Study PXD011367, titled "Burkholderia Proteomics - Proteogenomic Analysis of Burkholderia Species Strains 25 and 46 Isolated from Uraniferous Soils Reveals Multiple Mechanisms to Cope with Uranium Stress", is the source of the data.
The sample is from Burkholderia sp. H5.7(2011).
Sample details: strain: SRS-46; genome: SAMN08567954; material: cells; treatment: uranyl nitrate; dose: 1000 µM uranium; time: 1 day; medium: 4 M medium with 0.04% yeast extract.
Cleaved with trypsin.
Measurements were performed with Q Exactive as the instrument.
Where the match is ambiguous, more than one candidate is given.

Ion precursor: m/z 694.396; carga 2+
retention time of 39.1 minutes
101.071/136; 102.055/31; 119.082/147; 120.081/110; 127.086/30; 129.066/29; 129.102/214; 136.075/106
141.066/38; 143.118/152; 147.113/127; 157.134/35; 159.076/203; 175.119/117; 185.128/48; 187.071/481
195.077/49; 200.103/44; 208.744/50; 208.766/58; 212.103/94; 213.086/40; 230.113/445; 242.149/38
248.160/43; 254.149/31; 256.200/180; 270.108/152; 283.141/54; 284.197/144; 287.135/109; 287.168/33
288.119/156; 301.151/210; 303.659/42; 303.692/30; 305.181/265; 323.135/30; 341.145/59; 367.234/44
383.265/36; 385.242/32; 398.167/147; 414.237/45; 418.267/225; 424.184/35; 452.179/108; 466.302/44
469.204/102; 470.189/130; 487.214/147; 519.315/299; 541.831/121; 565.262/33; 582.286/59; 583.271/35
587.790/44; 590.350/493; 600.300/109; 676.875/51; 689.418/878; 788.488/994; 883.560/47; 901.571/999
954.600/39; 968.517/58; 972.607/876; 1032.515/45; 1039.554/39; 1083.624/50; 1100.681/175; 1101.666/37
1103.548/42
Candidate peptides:
1. GETQALVVATLGTK - almost certain
Elemental formula: C60H106N16O21; Theoretical neutral mass: 1386.7718 Da; Matched intensity: 79%; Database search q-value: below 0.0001; Residues the ladder does not order: G1-E2
What each peak is:
immonium Q 101.071
immonium E 102.055
y1-H2O 129.102
y1 147.113
internal AL-CO 157.134
a2 159.076
internal AL 185.128
b2 187.071
internal QA 200.103
internal TQ-H2O 212.103
internal TQ 230.113
y2 248.160
b3-H2O 270.108
internal TQA-H2O 283.141
internal ALV 284.197
y3-H2O 287.168
b3 288.119
internal TQA 301.151
y3 305.181
internal ALVV 383.265
internal VATL 385.242
b4-H2O 398.167
internal TQAL 414.237
y4 418.267
b5-H2O 469.204
b5-NH3 470.189
b5 487.214
y5 519.315
y11-H2O^2+ 541.831
b6-H2O 582.286
b6-NH3 583.271
y6 590.350
b6 600.300
y7 689.418
y8 788.488
y9-H2O 883.560
y9 901.571
y10-H2O 954.600
y10 972.607